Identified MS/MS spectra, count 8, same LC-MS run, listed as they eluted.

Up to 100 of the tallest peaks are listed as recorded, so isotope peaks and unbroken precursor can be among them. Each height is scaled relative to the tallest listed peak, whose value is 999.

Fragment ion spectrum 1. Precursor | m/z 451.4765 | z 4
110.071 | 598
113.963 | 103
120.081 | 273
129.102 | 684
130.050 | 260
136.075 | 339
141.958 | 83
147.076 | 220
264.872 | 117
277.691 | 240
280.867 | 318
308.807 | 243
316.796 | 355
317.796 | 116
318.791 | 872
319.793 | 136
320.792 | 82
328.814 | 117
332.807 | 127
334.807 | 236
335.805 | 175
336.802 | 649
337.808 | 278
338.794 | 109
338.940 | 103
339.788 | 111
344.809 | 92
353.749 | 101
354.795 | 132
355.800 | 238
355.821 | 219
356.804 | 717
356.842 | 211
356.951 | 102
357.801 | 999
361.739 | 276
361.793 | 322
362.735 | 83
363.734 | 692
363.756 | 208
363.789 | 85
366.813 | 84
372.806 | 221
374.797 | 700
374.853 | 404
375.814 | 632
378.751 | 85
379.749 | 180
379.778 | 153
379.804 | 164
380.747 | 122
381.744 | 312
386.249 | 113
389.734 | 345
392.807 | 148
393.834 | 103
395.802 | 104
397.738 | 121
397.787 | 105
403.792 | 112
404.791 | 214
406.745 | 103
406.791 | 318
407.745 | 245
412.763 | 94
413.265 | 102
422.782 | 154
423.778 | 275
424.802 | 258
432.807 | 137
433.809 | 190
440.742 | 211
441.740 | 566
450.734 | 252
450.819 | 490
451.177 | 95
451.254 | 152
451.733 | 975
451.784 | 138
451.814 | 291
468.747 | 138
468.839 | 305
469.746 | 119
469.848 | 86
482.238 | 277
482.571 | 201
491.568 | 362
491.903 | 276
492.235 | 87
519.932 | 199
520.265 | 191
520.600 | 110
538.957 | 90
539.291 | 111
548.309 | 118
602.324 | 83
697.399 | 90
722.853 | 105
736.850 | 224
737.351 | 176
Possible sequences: {"TRKPVDEYKDCHLAQ": 0.90}
Bonds covered: 4 of 14
Stretches of unproven order: T1-K3, P4-D6, E7-H12, L13-A14
Fragment ions:
110.071,imm. H
130.050,y1-NH3
136.075,imm. Y
147.076,y1
386.249,b3
491.568,b12 3+
491.903,b12 3+ isotope
492.235,b12 3+ 2nd isotope
697.399,b6
736.850,b12 2+
737.351,b12 2+ isotope

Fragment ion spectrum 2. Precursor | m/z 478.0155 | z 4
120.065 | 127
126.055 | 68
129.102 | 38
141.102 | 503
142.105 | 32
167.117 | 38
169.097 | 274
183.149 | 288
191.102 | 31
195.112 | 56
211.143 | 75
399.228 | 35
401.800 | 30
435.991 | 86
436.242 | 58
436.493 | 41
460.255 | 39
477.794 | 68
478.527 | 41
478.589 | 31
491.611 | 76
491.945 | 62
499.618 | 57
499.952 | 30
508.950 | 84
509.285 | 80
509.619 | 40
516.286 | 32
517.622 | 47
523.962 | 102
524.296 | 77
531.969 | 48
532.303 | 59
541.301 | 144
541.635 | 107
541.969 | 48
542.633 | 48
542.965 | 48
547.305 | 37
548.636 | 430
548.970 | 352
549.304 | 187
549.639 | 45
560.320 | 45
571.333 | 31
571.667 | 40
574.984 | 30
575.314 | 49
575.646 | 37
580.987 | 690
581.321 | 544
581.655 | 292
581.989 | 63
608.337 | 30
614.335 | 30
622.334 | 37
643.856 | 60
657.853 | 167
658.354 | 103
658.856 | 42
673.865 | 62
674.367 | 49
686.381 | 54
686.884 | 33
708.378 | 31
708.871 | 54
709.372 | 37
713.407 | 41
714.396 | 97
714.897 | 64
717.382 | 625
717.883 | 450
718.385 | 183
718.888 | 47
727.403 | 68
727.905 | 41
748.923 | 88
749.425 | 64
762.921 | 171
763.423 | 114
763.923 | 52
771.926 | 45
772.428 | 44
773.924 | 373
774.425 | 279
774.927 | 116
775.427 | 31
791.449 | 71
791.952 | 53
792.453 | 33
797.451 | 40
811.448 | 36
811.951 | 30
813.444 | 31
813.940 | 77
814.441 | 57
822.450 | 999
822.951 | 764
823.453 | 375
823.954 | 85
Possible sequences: {"APPPISGGGYRARPAKAAAT": 0.99}
Bonds covered: 9 of 19
Stretches of unproven order: G7-P14, A15-A18
Fragment ions:
120.065,y1
141.102,a2
142.105,a2 isotope
167.117,PP-CO internal
169.097,b2
183.149,PI-CO internal
191.102,y2
195.112,PP internal
211.143,PI internal
435.991,y18 4+
436.242,y18 4+ isotope
436.493,y18 4+ 2nd isotope
460.255,y19 4+
516.286,y16 3+
532.303,y6
547.305,YRAR internal
548.636,y17 3+
548.970,y17 3+ isotope
549.304,PPPISG internal
580.987,y18 3+
581.321,y18 3+ isotope
581.655,y18 3+ 2nd isotope
581.989,y18 3+ 3rd isotope
608.337,y12-NH3 2+
673.865,y14 2+
674.367,y14 2+ isotope
708.378,y15-H2O 2+
708.871,y15-NH3 2+
709.372,y15-NH3 2+ isotope
717.382,y15 2+
717.883,y15 2+ isotope
718.385,y15 2+ 2nd isotope
718.888,y15 2+ 3rd isotope
773.924,y16 2+
774.425,y16 2+ isotope
774.927,y16 2+ 2nd isotope
775.427,y16 2+ 3rd isotope
813.444,y17-H2O 2+
813.940,y17-NH3 2+
814.441,y17-NH3 2+ isotope
822.450,y17 2+
822.951,y17 2+ isotope
823.453,y17 2+ 2nd isotope
823.954,y17 2+ 3rd isotope

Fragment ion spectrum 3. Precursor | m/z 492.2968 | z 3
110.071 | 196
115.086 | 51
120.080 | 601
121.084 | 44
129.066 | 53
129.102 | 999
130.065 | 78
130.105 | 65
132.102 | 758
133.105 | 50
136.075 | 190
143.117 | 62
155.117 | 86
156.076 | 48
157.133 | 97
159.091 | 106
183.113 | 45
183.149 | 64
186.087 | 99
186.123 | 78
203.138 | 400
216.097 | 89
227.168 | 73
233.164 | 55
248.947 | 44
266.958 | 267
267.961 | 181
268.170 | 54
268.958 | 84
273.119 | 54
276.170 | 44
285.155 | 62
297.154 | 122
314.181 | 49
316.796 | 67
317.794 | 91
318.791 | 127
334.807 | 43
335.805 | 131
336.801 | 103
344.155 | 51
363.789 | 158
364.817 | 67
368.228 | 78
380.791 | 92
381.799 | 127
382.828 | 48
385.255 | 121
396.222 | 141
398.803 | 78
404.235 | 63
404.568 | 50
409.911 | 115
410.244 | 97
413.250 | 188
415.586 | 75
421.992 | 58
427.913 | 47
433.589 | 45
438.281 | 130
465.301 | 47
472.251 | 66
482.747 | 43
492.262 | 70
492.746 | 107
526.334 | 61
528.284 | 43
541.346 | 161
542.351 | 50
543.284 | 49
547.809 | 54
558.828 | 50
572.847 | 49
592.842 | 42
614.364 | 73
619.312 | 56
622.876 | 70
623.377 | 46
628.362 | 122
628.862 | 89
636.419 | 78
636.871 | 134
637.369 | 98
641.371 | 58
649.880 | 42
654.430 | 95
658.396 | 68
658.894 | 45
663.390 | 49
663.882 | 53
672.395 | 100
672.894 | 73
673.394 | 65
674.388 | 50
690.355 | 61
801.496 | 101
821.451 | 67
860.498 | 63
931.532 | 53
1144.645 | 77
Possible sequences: {"KANVKIFKSQGAAL": 0.99}
Bonds covered: 9 of 13
Stretches of unproven order: K1-N3, S9-Q10, G11-A12
Fragment ions:
120.080,imm. F
121.084,imm. F isotope
132.102,y1
133.105,y1 isotope
183.113,b2-NH3
203.138,y2
273.119,SQG internal
285.155,ANV internal
297.154,b3-NH3
314.181,b3
344.155,SQGA internal
385.255,a4
396.222,b4-NH3
413.250,b4
465.301,b8 2+
528.284,y6-H2O
541.346,b5
542.351,b5 isotope
572.847,b10 2+
592.842,b11-NH3 2+
628.362,b12-NH3 2+
628.862,b12-NH3 2+ isotope
636.419,b6-H2O
636.871,b12 2+
637.369,b12 2+ isotope
654.430,b6
663.390,b13-H2O 2+
663.882,b13-NH3 2+
672.395,b13 2+
672.894,b13 2+ isotope
673.394,b13 2+ 2nd isotope
674.388,y7
801.496,b7
821.451,y8

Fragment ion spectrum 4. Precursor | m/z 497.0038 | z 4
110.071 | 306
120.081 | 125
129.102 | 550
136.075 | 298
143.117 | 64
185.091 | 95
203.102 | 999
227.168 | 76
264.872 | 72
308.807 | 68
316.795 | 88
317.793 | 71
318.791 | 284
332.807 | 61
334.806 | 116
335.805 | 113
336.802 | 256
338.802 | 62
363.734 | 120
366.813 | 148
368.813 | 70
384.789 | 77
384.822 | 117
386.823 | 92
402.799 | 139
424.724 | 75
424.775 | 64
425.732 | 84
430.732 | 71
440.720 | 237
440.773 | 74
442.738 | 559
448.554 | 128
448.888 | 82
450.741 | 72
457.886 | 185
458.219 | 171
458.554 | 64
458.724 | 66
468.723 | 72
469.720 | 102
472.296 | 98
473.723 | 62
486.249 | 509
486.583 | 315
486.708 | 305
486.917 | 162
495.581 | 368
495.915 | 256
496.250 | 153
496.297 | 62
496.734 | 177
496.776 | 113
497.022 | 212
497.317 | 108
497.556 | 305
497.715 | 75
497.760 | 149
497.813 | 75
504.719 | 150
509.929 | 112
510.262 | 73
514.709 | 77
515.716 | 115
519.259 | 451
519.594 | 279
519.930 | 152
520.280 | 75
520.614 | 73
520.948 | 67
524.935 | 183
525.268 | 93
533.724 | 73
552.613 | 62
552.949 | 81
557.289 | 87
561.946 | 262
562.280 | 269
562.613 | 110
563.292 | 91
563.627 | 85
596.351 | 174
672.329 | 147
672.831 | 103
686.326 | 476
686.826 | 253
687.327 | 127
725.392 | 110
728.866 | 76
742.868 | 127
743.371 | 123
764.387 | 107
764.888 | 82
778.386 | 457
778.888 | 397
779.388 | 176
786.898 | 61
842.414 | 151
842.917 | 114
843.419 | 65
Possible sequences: {"RKPVDEYKDCHLAQVPS": 0.99}
Bonds covered: 7 of 16
Stretches of unproven order: R1-D5, Y7-H11, P16-S17
Fragment ions:
110.071,imm. H
136.075,imm. Y
185.091,y2-H2O
203.102,y2
457.886,b11 3+
458.219,b11 3+ isotope
458.554,b11 3+ 2nd isotope
519.259,b13 3+
519.594,b13 3+ isotope
519.930,b13 3+ 2nd isotope
557.289,b9-H2O 2+
561.946,b14 3+
562.280,b14 3+ isotope
562.613,b14 3+ 2nd isotope
596.351,b5
686.326,b11 2+
686.826,b11 2+ isotope
687.327,b11 2+ 2nd isotope
725.392,b6
742.868,b12 2+
743.371,b12 2+ isotope
778.386,b13 2+
778.888,b13 2+ isotope
779.388,b13 2+ 2nd isotope
842.414,b14 2+
842.917,b14 2+ isotope
843.419,b14 2+ 2nd isotope

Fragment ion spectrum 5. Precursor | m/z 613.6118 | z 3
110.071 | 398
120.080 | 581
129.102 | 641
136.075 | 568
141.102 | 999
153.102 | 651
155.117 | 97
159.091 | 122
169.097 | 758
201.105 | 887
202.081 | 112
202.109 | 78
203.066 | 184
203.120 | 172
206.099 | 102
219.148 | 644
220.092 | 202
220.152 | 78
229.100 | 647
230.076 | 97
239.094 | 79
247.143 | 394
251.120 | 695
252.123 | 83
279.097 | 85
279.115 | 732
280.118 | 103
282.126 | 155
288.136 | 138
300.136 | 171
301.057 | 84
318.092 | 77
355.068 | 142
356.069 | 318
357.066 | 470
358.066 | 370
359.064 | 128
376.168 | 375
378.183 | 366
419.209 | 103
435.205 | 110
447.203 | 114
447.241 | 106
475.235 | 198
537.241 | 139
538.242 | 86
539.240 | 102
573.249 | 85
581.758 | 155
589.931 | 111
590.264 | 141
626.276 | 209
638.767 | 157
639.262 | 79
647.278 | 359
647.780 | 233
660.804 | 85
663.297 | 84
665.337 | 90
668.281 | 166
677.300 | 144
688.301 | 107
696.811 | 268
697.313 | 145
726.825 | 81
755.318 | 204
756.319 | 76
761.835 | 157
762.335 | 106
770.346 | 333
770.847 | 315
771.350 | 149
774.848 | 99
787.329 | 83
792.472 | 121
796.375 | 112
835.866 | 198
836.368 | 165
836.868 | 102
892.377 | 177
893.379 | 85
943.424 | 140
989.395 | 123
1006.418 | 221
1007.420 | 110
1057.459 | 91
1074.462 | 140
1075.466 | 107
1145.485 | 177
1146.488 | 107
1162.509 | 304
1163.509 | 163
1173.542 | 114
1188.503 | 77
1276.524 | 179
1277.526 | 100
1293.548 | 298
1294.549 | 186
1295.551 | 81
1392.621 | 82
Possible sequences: {"APMFVMGVNHEKYDNS": 0.99}
Bonds covered: 11 of 15
Stretches of unproven order: G7-V8, K12-D14, N15-S16
Fragment ions:
110.071,imm. H
120.080,imm. F
136.075,imm. Y
141.102,a2
169.097,b2
201.105,PM-CO internal
202.081,y2-H2O
202.109,PM-CO internal isotope
203.066,y2-NH3
219.148,FV-CO internal
220.092,y2
220.152,FV-CO internal isotope
229.100,PM internal
230.076,DN internal
247.143,FV internal
251.120,MF-CO internal
252.123,MF-CO internal isotope
279.097,YD internal
279.115,MF internal
280.118,MF internal isotope
282.126,b3-H2O
288.136,VMG internal
300.136,b3
318.092,y3-NH3
376.168,PMF internal
378.183,MFV internal
419.209,a4
435.205,FVMG internal
447.203,b4
475.235,PMFV internal
573.249,y10-NH3 2+
581.758,y10 2+
589.931,y15 3+
590.264,y15 3+ isotope
626.276,y5
638.767,y11-NH3 2+
647.278,y11 2+
647.780,y11 2+ isotope
663.297,PMFVMG internal
688.301,y12-NH3 2+
696.811,y12 2+
697.313,y12 2+ isotope
755.318,y6
756.319,y6 isotope
761.835,y13-NH3 2+
762.335,y13-NH3 2+ isotope
770.346,y13 2+
770.847,y13 2+ isotope
771.350,y13 2+ 2nd isotope
835.866,y14 2+
836.368,y14 2+ isotope
836.868,y14 2+ 2nd isotope
892.377,y7
893.379,y7 isotope
989.395,y8-NH3
1006.418,y8
1007.420,y8 isotope
1145.485,y10-NH3
1146.488,y10-NH3 isotope
1162.509,y10
1163.509,y10 isotope
1276.524,y11-NH3
1277.526,y11-NH3 isotope
1293.548,y11
1294.549,y11 isotope
1295.551,y11 2nd isotope
1392.621,y12

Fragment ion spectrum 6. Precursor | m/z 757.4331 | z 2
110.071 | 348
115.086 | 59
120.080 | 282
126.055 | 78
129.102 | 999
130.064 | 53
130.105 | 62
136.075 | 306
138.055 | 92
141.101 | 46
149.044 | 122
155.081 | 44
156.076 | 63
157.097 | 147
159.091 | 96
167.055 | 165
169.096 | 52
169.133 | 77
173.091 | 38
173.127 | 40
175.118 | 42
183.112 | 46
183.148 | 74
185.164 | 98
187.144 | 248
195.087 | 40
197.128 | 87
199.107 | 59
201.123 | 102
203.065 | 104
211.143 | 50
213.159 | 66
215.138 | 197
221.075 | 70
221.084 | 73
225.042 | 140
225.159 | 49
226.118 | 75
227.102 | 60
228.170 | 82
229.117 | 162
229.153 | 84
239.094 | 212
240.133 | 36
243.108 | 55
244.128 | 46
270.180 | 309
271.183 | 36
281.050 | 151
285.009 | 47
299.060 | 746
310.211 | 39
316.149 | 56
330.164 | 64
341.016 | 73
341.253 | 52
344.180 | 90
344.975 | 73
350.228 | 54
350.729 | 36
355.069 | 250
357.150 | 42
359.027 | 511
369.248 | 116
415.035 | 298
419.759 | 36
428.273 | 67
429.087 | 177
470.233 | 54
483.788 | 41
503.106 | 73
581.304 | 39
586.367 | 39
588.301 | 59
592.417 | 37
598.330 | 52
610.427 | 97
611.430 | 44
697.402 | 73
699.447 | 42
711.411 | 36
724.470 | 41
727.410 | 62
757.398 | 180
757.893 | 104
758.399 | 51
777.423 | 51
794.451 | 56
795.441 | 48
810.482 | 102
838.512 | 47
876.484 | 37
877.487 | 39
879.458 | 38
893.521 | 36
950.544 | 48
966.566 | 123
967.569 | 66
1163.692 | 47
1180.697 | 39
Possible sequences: {"GVIVKINNQLTLDS": 0.99}
Bonds covered: 9 of 13
Stretches of unproven order: G1-V2, K5-I6, L10-T11, D13-S14
Fragment ions:
129.102,a2
130.105,a2 isotope
157.097,b2
203.065,y2-H2O
221.075,y2
270.180,b3
271.183,b3 isotope
316.149,y3-H2O
330.164,TLD internal
341.253,a4
357.150,NNQ internal
369.248,b4
419.759,b8 2+
470.233,INNQ internal
483.788,b9 2+
592.417,b6-H2O
610.427,b6
611.430,b6 isotope
724.470,b7
838.512,b8
966.566,b9
967.569,b9 isotope
1180.697,b11

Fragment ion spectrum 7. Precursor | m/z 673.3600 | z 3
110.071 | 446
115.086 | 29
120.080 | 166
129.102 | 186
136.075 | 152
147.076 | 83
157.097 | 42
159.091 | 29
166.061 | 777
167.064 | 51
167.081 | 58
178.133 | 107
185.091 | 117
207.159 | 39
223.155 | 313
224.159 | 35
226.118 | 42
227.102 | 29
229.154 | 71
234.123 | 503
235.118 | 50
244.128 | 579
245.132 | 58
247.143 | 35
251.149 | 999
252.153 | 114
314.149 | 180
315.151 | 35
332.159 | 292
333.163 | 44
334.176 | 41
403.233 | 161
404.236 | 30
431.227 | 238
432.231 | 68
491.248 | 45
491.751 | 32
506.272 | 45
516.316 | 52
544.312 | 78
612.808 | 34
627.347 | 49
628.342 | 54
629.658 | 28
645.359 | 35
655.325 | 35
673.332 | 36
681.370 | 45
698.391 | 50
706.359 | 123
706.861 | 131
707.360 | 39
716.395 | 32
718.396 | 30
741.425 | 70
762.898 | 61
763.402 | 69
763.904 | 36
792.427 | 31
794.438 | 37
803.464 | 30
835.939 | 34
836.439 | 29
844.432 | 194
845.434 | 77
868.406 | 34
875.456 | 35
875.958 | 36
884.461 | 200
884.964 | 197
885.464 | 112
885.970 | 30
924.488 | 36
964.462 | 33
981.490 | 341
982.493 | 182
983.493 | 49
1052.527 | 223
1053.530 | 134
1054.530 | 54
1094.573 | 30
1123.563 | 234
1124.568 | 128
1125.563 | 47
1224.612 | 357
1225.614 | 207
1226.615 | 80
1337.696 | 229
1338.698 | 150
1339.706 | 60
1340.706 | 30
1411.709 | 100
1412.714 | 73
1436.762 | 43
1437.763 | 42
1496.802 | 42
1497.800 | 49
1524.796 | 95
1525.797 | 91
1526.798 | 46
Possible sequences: {"IHPSFVLTAAHCLRDIPQ": 0.99}
Bonds covered: 14 of 17
Stretches of unproven order: I1-H2, R14-I16
Fragment ions:
110.071,imm. H
120.080,imm. F
147.076,y1
157.097,PS-CO internal
167.081,PS-H2O internal
185.091,PS internal
223.155,a2
224.159,a2 isotope
226.118,y2-H2O
227.102,y2-NH3
235.118,HP internal
244.128,y2
245.132,y2 isotope
247.143,FV internal
251.149,b2
252.153,b2 isotope
314.149,PSF-H2O internal
315.151,PSF-H2O internal isotope
332.159,PSF internal
333.163,PSF internal isotope
334.176,SFV internal
431.227,PSFV internal
432.231,PSFV internal isotope
491.248,y8 2+
491.751,y8 2+ isotope
544.312,PSFVL internal
612.808,y11 2+
628.342,y5
645.359,PSFVLT internal
681.370,b6
741.425,y6
792.427,y14 2+
835.939,y15 2+
836.439,y15 2+ isotope
844.432,y7
845.434,y7 isotope
875.456,y16-H2O 2+
875.958,y16-H2O 2+ isotope
884.461,y16 2+
884.964,y16 2+ isotope
885.464,y16 2+ 2nd isotope
885.970,y16 2+ 3rd isotope
964.462,y8-NH3
981.490,y8
982.493,y8 isotope
983.493,y8 2nd isotope
1052.527,y9
1053.530,y9 isotope
1054.530,y9 2nd isotope
1123.563,y10
1124.568,y10 isotope
1125.563,y10 2nd isotope
1224.612,y11
1225.614,y11 isotope
1226.615,y11 2nd isotope
1337.696,y12
1338.698,y12 isotope
1339.706,y12 2nd isotope
1340.706,y12 3rd isotope
1436.762,y13
1437.763,y13 isotope

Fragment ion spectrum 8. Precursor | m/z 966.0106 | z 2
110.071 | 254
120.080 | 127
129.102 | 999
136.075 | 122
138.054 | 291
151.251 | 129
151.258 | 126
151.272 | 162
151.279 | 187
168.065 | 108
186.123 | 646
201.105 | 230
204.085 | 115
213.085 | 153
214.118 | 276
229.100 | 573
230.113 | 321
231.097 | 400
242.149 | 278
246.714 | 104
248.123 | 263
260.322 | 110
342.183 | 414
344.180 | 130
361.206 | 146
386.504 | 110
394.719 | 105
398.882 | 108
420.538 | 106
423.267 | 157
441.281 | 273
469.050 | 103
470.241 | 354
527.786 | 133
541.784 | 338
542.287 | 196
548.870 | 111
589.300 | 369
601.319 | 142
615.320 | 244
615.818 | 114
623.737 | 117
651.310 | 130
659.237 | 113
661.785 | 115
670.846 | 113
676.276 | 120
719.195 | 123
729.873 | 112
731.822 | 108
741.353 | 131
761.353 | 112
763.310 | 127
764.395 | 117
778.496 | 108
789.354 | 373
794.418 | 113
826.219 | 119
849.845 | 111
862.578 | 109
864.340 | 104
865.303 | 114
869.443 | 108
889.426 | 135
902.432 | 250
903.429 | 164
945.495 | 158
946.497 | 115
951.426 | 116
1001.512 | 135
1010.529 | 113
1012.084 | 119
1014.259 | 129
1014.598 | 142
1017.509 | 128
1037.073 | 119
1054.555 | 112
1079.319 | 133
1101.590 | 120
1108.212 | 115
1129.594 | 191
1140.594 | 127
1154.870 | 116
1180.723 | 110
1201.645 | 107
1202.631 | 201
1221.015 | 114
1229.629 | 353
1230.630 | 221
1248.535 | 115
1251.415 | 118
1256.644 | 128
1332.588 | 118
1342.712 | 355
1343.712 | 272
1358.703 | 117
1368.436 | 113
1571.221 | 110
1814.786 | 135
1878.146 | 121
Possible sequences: {"NVKVLDFEHFLPMLQT": 0.99}
Bonds covered: 8 of 15
Stretches of unproven order: N1-V2, K3-V4, L5-E8, P12-M13, Q15-T16
Fragment ions:
110.071,imm. H
120.080,imm. F
186.123,a2
214.118,b2
230.113,y2-H2O
231.097,y2-NH3
248.123,y2
342.183,LPM internal
344.180,y3-NH3
361.206,y3
423.267,b4-H2O
441.281,b4
470.241,PMLQ internal
541.784,b9 2+
542.287,b9 2+ isotope
589.300,y5
615.320,b10 2+
615.818,b10 2+ isotope
945.495,b8
946.497,b8 isotope
1229.629,b10
1230.630,b10 isotope
1342.712,b11
1343.712,b11 isotope

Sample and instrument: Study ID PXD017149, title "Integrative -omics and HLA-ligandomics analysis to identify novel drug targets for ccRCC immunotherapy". organism=Homo sapiens. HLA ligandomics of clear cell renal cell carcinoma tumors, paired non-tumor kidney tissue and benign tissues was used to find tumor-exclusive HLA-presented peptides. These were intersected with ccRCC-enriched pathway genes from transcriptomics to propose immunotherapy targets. The experiment did not involve protease digestion of the sample. Instrument: LTQ Orbitrap, HCD.